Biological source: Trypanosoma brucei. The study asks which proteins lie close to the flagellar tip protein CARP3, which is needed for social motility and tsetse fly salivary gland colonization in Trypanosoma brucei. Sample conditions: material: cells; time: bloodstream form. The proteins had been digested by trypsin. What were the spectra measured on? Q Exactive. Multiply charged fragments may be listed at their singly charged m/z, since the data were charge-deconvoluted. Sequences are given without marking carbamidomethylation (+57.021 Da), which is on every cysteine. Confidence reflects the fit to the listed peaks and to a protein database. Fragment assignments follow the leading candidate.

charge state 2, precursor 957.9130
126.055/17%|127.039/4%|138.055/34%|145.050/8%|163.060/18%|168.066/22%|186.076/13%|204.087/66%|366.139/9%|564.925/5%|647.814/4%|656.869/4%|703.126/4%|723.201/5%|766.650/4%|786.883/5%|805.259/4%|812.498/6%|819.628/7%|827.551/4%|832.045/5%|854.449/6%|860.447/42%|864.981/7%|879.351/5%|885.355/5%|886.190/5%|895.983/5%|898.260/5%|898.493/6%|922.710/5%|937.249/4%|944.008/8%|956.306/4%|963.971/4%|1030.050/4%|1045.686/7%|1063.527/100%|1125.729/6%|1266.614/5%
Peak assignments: none made
Suggested sequence: no peptide assigned
Precursor neutral mass: 1913.811 Da